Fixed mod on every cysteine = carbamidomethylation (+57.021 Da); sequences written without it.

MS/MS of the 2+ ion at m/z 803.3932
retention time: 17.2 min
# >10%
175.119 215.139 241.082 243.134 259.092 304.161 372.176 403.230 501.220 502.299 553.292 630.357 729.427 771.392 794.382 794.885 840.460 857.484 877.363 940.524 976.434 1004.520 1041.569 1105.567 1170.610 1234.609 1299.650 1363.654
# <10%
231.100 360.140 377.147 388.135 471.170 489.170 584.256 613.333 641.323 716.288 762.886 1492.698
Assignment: IEEETM[Oxidation]QVQVVER
Assignment confidence: high, 99%
Other possibilities: none close
Mods: oxidation on M6; Monoisotopic mass: 1604.7716 Da; Error: +0.2 ppm; Matched intensity: 96%; Bonds covered: 12 of 12; Residues whose order the peaks leave open: none
Peak annotations: 630.357 (y5), 243.134 (b2), 403.230 (y3), 857.484 (y7), 215.139 (a2), 729.427 (y6), 1105.567 (y9), 304.161 (y2), 1004.520 (y8), 502.299 (y4), 1363.654 (y11), 1234.609 (y10), 175.119 (y1), 372.176 (b3), 1041.569 (y9-64), 259.092 (int(EE)), 940.524 (y8-64), 1299.650 (y11-64), 1170.610 (y10-64), 501.220 (b4), 794.885 (prec-17^2+), 771.392 (prec-64^2+), 877.363 (b7), 840.460 (y7-17), 241.082 (int(EE-18)), 976.434 (b8), 794.382 (prec-18^2+), 553.292 (y9^2+), 388.135 (int(EEE)), 377.147 (int(TM[Oxidation]Q)), 613.333 (y5-17), 584.256 (b5-18), 1492.698 (y12), 360.140 (int(EET))

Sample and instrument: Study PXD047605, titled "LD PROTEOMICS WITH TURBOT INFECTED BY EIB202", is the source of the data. Sample organism: Scophthalmus maximus. Experimental condition: material: liver lipid droplets; time: 48 hours post-injection; treatment: PBS injection (control). Digested with trypsin. Recorded with HCD fragmentation (instrument: Q Exactive HF).